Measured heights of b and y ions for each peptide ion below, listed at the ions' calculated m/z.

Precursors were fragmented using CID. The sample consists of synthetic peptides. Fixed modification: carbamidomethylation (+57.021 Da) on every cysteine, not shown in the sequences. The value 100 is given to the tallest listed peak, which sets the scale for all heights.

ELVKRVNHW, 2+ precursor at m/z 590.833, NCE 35
205.097	11	y1
243.134	3	b2
342.202	8	b3
420.259	5	b7^2+
456.199	3	y3
469.770	8	y7^2+
470.297	8	b4
488.788	100	b8^2+
526.312	11	y8^2+
555.267	8	y4
626.398	2	b5
711.369	6	y5
725.467	3	b6
839.510	14	b7
938.532	3	y7
976.569	8	b8

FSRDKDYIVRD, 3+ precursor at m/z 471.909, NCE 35
235.108	4	b2
251.653	18	y4^2+
253.622	1	b4^2+
290.146	10	y2
317.669	13	b5^2+
333.184	5	y5^2+
375.182	88	b6^2+
389.214	100	y3
390.698	19	y6^2+
391.209	18	b3
454.745	40	y7^2+
456.714	63	b7^2+
502.298	84	y4
506.236	18	b4
512.259	2	y8^2+
513.256	30	b8^2+
562.790	4	b9^2+
590.309	10	y9^2+
633.826	19	y10^2+
634.331	54	b5
640.841	10	b10^2+
665.362	67	y5
749.358	17	b6
780.389	19	y6
912.421	5	b7

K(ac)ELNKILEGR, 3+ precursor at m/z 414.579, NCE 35
175.119	1	y1
232.140	22	y2
237.637	7	y4^2+
294.179	9	y5^2+
300.155	12	b2
328.192	4	b5^2+
358.227	8	y6^2+
361.183	61	y3
384.734	21	b6^2+
441.276	14	b7^2+
471.790	57	y8^2+
474.267	100	y4
505.798	4	b8^2+
527.282	14	b4
536.311	15	y9^2+
587.351	15	y5
655.377	35	b5
715.446	1	y6
768.461	15	b6

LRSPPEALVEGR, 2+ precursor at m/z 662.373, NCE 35
232.140	26	y2
270.192	15	b2
340.690	3	b6^2+
357.224	17	b3
361.183	4	y3
376.208	1	b7^2+
432.751	3	b8^2+
435.738	7	y8^2+
460.251	5	y4
482.285	2	b9^2+
484.264	26	y9^2+
527.780	2	y10^2+
546.806	3	b10^2+
551.330	1	b5
573.336	8	y5
575.317	3	b11^2+
605.831	5	y11^2+
644.373	100	y6
680.373	26	b6
751.410	8	b7
773.415	5	y7
864.494	15	b8
870.468	21	y8
963.562	16	b9
967.521	89	y9
1054.553	63	y10
1092.605	74	b10
1149.626	10	b11

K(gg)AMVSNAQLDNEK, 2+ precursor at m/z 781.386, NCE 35
276.155	2	y2
314.182	19	b2
373.187	3	b6^2+
390.198	18	y3
445.223	30	b3
505.225	20	y4
509.744	1	y9^2+
544.291	51	b4
618.309	24	y5
624.798	1	y11^2+
631.323	12	b5
643.812	2	b11^2+
708.333	5	b12^2+
745.366	10	b6
746.368	20	y6
816.403	12	b7
817.405	18	y7
931.448	21	y8
944.462	14	b8
1018.480	100	y9
1057.546	15	b9
1117.548	55	y10
1172.573	15	b10
1248.589	60	y11
1286.616	4	b11
1319.626	6	y12
1415.658	6	b12

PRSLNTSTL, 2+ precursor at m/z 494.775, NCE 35
233.150	65	y2
254.161	15	b2
320.182	10	y3
335.188	10	b6^2+
378.704	10	b7^2+
421.229	100	y4
429.227	70	b8^2+
454.277	25	b4
535.272	5	y5
568.320	40	b5
669.368	50	b6
735.388	10	y7
756.400	95	b7
857.448	40	b8

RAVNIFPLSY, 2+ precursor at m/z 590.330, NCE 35
182.081	7	y1
269.113	16	y2
327.214	1	b3
351.208	3	b6^2+
399.735	5	b7^2+
441.257	2	b4
456.277	8	b8^2+
479.250	91	y4
499.793	68	b9^2+
554.341	30	b5
626.318	24	y5
701.409	100	b6
853.445	2	y7
911.546	28	b8
952.514	3	y8
998.578	19	b9

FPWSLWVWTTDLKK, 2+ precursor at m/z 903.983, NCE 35
388.292	11	y3
431.208	10	b3
495.785	10	y8^2+
503.319	8	y4
518.240	6	b4
588.824	4	y9^2+
604.366	11	y5
631.324	14	b5
645.366	6	y10^2+
688.882	4	y11^2+
705.414	31	y6
781.922	49	y12^2+
817.403	25	b6
830.448	62	y13^2+
891.493	73	y7
916.472	15	b7
990.562	65	y8
1102.551	13	b8
1176.641	100	y9
1203.599	4	b9
1289.725	25	y10
1304.646	2	b10
1376.757	35	y11
1419.673	15	b11
1532.757	9	b12
1562.837	15	y12
1659.889	1	y13
1660.852	6	b13

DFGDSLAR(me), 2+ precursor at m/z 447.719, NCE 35
189.135	3	y1
260.172	10	y2
263.103	39	b2
320.124	6	b3
373.256	8	y3
390.206	4	y7^2+
435.151	12	b4
460.288	16	y4
522.183	4	b5
575.315	9	y5
632.336	100	y6
635.267	4	b6
706.304	3	b7

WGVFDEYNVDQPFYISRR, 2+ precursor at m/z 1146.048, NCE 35
591.307	1	y9^2+
605.272	3	b5
697.862	1	y11^2+
734.314	2	b6
779.394	16	y12^2+
841.468	2	y6
843.915	79	y13^2+
897.378	4	b7
901.429	5	y14^2+
938.521	7	y7
974.963	3	y15^2+
1011.421	5	b8
1024.497	8	y16^2+
1053.008	3	y17^2+
1066.579	100	y8
1110.489	9	b9
1181.606	3	y9
1225.516	57	b10
1280.675	2	y10
1353.575	2	b11
1557.781	2	y12

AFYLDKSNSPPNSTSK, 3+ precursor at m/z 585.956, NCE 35
219.113	8	b2
365.690	18	y7^2+
382.176	5	b3
409.206	3	y8^2+
470.232	1	b8^2+
495.260	3	b4
513.748	12	b9^2+
562.275	4	b10^2+
573.791	4	y11^2+
631.305	13	y12^2+
633.320	5	y6
687.847	23	y13^2+
730.373	9	y7
761.862	10	b14^2+
769.378	100	y14^2+
817.405	1	y8
842.912	1	y15^2+
939.457	1	b8
1026.489	3	b9